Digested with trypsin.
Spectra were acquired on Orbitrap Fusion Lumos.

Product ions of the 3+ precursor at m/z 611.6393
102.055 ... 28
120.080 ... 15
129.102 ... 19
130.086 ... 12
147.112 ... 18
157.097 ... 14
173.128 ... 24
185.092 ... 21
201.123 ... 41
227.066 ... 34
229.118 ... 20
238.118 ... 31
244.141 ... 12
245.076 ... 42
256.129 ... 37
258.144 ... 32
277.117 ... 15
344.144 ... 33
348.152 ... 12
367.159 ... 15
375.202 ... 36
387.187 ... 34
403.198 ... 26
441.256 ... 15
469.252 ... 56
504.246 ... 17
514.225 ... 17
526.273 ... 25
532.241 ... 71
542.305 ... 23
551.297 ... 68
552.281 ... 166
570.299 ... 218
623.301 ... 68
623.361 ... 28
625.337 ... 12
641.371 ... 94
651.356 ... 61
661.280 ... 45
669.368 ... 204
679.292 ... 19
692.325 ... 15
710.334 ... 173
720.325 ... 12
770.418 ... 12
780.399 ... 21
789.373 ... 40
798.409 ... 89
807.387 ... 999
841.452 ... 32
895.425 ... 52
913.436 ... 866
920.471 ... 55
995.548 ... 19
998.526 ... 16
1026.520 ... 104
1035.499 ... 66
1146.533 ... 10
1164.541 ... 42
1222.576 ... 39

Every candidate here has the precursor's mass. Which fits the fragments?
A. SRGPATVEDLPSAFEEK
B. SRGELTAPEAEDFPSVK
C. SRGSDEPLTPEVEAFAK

A.

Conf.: secure, 99%
Ions assigned:
mz,ion
147.11,y1
623.30,y5
710.33,y6
807.39,y7
920.47,y8
1035.50,y9
1164.54,y10
244.14,b2
469.25,b5
570.30,b6
669.37,b7
798.41,b8
913.44,b9
1026.52,b10
129.10,y1-18
130.09,y1-17
258.14,y2-18
387.19,y3-18
692.33,y6-18
789.37,y7-18
1146.53,y10-18
651.36,b7-18
780.40,b8-18
895.43,b9-18
441.26,a5
542.31,a6
641.37,a7
770.42,a8
998.53,a10
157.10,int(PS-28)
173.13,int(TV-28)
185.09,int(PS)
201.12,int(TV)
227.07,int(ED-18)
229.12,int(VE)
238.12,int(PSA-18)
245.08,int(ED)
256.13,int(PSA)
277.12,int(FE)
344.14,int(VED)
403.20,int(PSAF)
532.24,int(PSAFE)
661.28,int(PSAFEE)
102.06,immonium E
120.08,immonium F